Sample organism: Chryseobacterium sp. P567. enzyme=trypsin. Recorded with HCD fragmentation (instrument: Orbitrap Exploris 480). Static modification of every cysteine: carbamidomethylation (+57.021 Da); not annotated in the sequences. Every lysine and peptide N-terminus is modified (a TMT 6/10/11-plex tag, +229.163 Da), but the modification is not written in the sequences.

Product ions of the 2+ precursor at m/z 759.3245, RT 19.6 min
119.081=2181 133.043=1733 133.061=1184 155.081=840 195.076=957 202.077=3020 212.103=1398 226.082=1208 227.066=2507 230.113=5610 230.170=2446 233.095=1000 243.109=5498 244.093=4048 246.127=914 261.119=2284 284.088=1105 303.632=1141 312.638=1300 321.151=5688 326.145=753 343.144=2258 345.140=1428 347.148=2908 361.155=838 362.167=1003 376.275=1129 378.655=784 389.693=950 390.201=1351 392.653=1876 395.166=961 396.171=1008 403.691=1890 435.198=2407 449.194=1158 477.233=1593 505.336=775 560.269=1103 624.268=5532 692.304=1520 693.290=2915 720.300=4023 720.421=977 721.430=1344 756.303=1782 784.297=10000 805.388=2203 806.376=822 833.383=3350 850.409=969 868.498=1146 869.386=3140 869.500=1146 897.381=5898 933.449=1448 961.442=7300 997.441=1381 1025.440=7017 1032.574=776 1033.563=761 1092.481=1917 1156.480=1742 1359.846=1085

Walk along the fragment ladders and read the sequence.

From precursor m/z 759.3245 and charge 2+, the neutral mass comes to 1516.634 Da.

y series read C-terminus first; origin at water plus a proton (19.018):
y1 133.061: +114.043 = N
y2 261.119: +128.058 = Q
y3 362.167: +101.048 = T
Final y -> MH+: 1155.47 = residues left unassigned

b ladder from the N-terminus, baseline proton = 1.007:
b1 390.201: +389.194 = C(+57.02) with the terminal +229.16
b2 477.233: +87.032 = S
b3 624.268: +147.035 = M(+15.99)
b4 784.297: +160.029 = C(+57.02)
b5 897.381: +113.084 = L/I
b6 1025.440: +128.059 = Q
b7 1156.480: +131.040 = M
Between the last b ion and the whole peptide (MH+ - H2O): 343.15 = residues left unassigned

Peptide matched to the spectrum: CSM(ox)CIQMTQN, computed mass 1516.635 Da. The masses do not tell L from I, so that choice is not read from the ladders.

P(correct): 99%
Fragment assignments: immonium C(cam) (133.043) | y1 (133.061) | whole tag (230.170) | y2-H2O (243.109) | y2-NH3 (244.093) | y2 (261.119) | internal QMT-H2O (343.144) | y3-NH3 (345.140) | internal QMT (361.155) | y3 (362.167) | b1 (390.201) | b2 (477.233) | b3-CH4SO (560.269) | b3 (624.268) | b4-CH4SO (720.300) | a4 (756.303) | b4 (784.297) | b5-CH4SO (833.383) | a5 (869.386) | b5 (897.381) | b6-CH4SO (961.442) | a6 (997.441) | b6 (1025.440) | b7-CH4SO (1092.481) | b7 (1156.480)